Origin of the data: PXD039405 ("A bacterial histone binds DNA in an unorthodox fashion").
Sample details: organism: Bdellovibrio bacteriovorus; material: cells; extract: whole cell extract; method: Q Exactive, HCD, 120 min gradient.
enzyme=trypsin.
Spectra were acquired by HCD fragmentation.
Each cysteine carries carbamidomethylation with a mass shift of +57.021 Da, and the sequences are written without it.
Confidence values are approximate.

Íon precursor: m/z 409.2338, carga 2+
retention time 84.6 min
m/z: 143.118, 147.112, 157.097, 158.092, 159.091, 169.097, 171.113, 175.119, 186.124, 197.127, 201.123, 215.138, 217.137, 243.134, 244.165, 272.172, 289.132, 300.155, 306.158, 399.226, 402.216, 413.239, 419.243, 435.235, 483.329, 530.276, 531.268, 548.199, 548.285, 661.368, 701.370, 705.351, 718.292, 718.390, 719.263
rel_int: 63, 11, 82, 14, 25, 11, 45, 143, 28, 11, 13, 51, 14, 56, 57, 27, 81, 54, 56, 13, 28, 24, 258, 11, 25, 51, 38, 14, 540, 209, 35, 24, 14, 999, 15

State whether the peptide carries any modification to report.
No reportable modification.

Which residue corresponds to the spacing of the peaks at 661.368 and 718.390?
gap=57.022; residue=glycine (G); residue mass=57.021

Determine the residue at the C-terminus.
Arginine, written R.

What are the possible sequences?
VGIELMR 99%

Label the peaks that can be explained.
y1 = 175.119, y2 = 306.158, y3 = 419.243, y4 = 548.285, y5 = 661.368, y6 = 718.390, b2 = 157.097, b4 = 399.226, y1-NH3 = 158.092, y2-NH3 = 289.132, y3-NH3 = 402.216, y4-H2O = 530.276, y6-NH3 = 701.370, int(GI-CO) = 143.118, int(GI) = 171.113, int(IE-CO) = 215.138, int(IE) = 243.134, int(GIE) = 300.155, int(GIEL) = 413.239

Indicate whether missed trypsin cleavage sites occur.
The peptide contains none.

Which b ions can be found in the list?
b2 and b4.

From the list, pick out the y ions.
y1, y2, y3, y4, y5 and y6.